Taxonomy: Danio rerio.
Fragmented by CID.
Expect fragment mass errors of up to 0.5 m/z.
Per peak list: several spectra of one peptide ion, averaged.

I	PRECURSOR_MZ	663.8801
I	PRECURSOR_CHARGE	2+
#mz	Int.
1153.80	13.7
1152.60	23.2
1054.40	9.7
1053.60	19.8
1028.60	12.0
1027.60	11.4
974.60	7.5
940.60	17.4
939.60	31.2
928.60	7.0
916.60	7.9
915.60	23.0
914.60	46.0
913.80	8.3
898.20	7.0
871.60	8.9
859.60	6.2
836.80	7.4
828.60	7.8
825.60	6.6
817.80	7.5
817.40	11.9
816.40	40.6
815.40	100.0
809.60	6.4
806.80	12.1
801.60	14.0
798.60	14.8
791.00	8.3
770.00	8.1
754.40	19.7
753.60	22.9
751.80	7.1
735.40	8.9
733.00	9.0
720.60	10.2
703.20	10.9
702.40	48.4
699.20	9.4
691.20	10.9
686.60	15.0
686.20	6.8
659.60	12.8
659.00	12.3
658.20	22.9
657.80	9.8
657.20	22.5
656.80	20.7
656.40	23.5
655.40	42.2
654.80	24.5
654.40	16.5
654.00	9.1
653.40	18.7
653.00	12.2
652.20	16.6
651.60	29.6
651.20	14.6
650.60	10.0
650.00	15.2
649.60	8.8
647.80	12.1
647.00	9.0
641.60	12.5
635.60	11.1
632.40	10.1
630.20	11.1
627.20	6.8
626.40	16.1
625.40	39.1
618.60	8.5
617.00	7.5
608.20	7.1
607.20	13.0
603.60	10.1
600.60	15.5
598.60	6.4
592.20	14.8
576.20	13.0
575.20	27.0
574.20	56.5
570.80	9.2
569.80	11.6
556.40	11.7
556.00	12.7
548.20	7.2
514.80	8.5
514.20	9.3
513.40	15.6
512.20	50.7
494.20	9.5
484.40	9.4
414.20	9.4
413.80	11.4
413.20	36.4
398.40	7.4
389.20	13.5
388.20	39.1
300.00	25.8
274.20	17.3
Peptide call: DALLVIQWNVR, 99%
PTMs: none
Molecular formula: C61H99N17O16
Matched intensity: 46%
Assigned peaks:
274.20 y2
300.00 b3
388.20 y3
389.20 y3 isotope
413.20 b4
494.20 b5-18
512.20 b5
574.20 y4
575.20 y4 isotope
625.40 b6
626.40 b6 isotope
654.80 p-18^2
702.40 y5
735.40 b7-18
753.60 b7
815.40 y6
816.40 y6 isotope
914.60 y7
915.60 y7 isotope
939.60 b8
940.60 b8 isotope
1027.60 y8
1053.60 b9
1054.40 b9 isotope
1152.60 b10